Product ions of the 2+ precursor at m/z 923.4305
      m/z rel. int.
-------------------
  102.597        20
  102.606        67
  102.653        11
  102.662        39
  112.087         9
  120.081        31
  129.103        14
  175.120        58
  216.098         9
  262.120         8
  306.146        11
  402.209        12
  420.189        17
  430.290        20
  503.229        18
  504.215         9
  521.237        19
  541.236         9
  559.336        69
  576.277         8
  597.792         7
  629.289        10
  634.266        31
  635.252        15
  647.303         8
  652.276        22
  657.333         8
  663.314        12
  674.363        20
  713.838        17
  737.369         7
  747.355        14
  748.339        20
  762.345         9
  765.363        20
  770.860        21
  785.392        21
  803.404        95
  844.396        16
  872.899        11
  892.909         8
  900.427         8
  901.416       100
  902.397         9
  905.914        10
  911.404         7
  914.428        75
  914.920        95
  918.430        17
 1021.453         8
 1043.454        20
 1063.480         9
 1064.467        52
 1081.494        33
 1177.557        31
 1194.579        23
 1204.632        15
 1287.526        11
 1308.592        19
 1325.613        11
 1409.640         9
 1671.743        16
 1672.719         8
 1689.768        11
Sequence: TGFNTMIYDEDEVRR
Estimated confidence: confident, 99%
Competing matches: none
Modified residues: none
Calculated monoisotopic mass: 1844.8363 Da
Precursor mass error: +5.5 ppm
Intensity explained: 75%
Cleavages seen: 13 of 14
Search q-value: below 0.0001
Source protein: 3-isopropylmalate dehydrogenase (leuB, Q726X1)
Residues: 157-171
Observed mass: 1844.846 Da
Matched peaks: 112.087 [imm(R-NH3)]; 120.081 [imm(F)]; 175.120 [y1]; 216.098 [internal NT]; 262.120 [internal FN]; 306.146 [b3]; 420.189 [b4]; 430.290 [y3]; 503.229 [b5-H2O]; 504.215 [b5-NH3]; 521.237 [b5]; 559.336 [y4]; 597.792 [y9++]; 634.266 [b6-H2O]; 635.252 [b6-NH3]; 652.276 [b6]; 657.333 [y5-NH3]; 663.314 [y10++]; 674.363 [y5]; 713.838 [y11++]; 737.369 [a7]; 747.355 [b7-H2O]; 748.339 [b7-NH3]; 762.345 [y12-NH3++]; 765.363 [b7]; 770.860 [y12++]; 785.392 [y6-H2O]; 803.404 [y6]; 844.396 [y13++]; 872.899 [y14++]; 900.427 [y7-H2O]; 911.404 [b8-NH3]; 914.428 [p-H2O++]; 914.920 [p-NH3++]; 918.430 [y7]; 1043.454 [b9]; 1063.480 [y8-H2O]; 1064.467 [y8-NH3]; 1081.494 [y8]; 1177.557 [y9-NH3]; 1194.579 [y9]; 1287.526 [b11]; 1308.592 [y10-NH3]; 1325.613 [y10]; 1409.640 [y11-NH3]; 1671.743 [b14]

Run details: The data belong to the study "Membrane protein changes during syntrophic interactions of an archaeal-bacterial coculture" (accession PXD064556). Species listed for the study: Nitratidesulfovibrio vulgaris str. Hildenborough and Methanococcus maripaludis S2. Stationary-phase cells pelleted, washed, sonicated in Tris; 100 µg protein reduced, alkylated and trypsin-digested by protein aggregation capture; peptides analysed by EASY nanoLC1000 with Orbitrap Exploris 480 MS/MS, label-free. Digestion: trypsin. Instrument and fragmentation method: Orbitrap Exploris 480, HCD.